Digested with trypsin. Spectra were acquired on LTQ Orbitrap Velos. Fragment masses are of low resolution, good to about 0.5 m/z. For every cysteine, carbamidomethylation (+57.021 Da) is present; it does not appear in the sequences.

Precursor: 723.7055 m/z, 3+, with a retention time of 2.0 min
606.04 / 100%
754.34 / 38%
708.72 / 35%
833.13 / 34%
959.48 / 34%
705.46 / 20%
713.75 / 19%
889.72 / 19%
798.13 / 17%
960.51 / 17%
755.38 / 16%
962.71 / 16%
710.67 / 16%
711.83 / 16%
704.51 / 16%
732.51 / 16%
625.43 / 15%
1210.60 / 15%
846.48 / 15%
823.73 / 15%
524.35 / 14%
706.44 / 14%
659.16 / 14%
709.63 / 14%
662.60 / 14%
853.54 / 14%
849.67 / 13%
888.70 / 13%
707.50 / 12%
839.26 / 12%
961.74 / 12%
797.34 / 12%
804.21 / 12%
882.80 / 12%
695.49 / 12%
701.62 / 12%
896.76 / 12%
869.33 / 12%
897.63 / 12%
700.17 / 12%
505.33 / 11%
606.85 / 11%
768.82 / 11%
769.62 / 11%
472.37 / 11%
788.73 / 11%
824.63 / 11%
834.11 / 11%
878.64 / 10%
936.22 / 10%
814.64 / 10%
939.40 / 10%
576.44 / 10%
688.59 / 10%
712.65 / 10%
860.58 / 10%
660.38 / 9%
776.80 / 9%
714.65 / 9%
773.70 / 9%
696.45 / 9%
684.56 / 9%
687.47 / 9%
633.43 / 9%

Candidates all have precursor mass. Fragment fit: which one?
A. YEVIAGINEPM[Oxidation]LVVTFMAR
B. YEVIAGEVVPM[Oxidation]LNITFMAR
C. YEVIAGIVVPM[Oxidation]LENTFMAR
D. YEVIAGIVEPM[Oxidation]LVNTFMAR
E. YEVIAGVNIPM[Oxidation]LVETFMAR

E
Matched b and y ions per candidate: 14 for A, 12 for B, 12 for C, 12 for D and 18 for E.

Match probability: 0.99
Fragment annotation:
ion	m/z
y4	524.35
y5	625.43
y6	754.34
y7	853.54
y10	1210.60
y10(2+)	606.04
y11(2+)	662.60
y15(2+)	833.13
y16(2+)	889.72
b4	505.33
b5	576.44
b6	633.43
b7	732.51
b8	846.48
b9	959.48
b12(2+)	659.16
b13(2+)	708.72
b15(2+)	823.73
b17(2+)	962.71
y6 M+1	755.38
b9 M+1	960.51